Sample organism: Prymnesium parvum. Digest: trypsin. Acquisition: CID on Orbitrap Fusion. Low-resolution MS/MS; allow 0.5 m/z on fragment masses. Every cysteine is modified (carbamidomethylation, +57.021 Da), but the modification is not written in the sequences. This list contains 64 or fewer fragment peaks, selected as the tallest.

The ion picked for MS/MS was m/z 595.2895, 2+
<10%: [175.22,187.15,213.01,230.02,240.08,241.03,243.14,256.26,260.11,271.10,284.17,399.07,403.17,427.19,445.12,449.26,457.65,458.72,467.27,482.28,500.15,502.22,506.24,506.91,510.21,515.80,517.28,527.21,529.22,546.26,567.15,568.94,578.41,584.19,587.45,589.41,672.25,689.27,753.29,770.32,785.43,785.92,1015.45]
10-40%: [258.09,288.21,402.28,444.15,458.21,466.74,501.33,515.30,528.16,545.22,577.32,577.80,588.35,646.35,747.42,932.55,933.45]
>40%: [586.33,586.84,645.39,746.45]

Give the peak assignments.
ion	m/z
y1	175.22
y2	288.21
y3	402.28
y4	501.33
y5	588.35
y6	645.39
y7	746.45
y8	932.55
y8(2+)	466.74
y9(2+)	515.30
b2	258.09
b3	444.15
b4	545.22
b6	689.27
b9	1015.45
y2-NH3	271.10
b2-H2O	240.08
b3-NH3	427.19
b4-H2O	527.21
b4-NH3	528.16
b5-H2O	584.19
b7-H2O	770.32
a2	230.02
a4	517.28
prec-H2O(2+)	586.33
y3 13C	403.17
b3 13C	445.12
y4 13C	502.22
b4-NH3 13C	529.22
b4 13C	546.26
y6 13C	646.35
y7 13C	747.42
y8 13C	933.45

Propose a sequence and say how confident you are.
CPWTGSVNIR 0.99

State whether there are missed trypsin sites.
None.

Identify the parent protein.
Small ribosomal subunit protein uS17 (AB1Y20_013317, A0AB34IKV7), residues 66 to 75.